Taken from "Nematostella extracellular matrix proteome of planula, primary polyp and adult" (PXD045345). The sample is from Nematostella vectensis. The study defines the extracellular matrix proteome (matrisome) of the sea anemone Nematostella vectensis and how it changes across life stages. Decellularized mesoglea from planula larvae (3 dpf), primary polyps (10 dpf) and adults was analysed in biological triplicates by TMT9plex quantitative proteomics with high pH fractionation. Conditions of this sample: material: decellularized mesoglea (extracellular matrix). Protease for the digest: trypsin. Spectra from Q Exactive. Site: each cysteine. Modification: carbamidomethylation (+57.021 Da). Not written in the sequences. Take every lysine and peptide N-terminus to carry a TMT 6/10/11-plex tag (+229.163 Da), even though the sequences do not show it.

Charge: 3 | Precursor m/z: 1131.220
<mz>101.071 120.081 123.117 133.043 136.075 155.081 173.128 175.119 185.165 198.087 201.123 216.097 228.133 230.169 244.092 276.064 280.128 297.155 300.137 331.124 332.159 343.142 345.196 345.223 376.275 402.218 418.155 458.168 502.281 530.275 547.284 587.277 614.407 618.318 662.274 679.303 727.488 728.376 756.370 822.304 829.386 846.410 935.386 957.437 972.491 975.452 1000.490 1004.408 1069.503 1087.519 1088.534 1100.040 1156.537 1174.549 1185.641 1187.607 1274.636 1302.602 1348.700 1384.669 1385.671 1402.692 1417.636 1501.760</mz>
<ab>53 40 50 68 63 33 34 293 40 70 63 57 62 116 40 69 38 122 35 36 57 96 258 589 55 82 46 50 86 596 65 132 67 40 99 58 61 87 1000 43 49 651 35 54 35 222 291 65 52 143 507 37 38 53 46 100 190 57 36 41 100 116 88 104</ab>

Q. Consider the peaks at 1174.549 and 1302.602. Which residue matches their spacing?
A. The gap equals 128.053 and corresponds to glutamine (Q), which has a residue mass of 128.059.

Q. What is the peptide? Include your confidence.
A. N[+0.9840]GQPEPFSSQDCLSLVQSVIEPMASDGLR (high)

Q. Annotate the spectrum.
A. 101.07 immonium Q, 120.08 immonium F, 133.04 immonium C(cam), 173.13 internal LS-28, 175.12 y1, 198.09 internal SQ-18, 201.12 internal LS, 216.10 internal SQ, 228.13 internal VQ, 230.17 intact tag, 244.09 internal QD, 276.06 internal DC, 300.14 internal PMA, 331.12 internal SQD, 332.16 internal PFS, 345.20 b1, 345.22 y3, 402.22 b2, 418.16 internal SSQD, 502.28 a3, 530.28 b3, 547.28 y5, 618.32 y6, 662.27 internal PFSSQD, 728.38 a5, 756.37 b5, 829.39 y8-17, 846.41 y8, 957.44 y9-18, 972.49 a7, 975.45 y9, 1000.49 b7, 1069.50 b8-18, 1087.52 b8, 1088.53 y10, 1156.54 b9-18, 1174.55 b9, 1187.61 y11, 1274.64 y12, 1302.60 b10, 1385.67 y13-17, 1402.69 y13, 1417.64 b11, 1501.76 y14

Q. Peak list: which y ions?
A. y1, y3, y5, y6, y8, y9, y10, y11, y12, y13 and y14.

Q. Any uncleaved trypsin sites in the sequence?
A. Missed cleavages: none.

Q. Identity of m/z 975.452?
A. mz=975.452; ion=y9; description=the last 9 residues (EPMASDGLR), charge 1+

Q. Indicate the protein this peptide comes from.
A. Cation-transporting P-type ATPase N-terminal domain-containing protein (NEMVEDRAFT_v1g166011, A7S3I0), residues 587 to 615.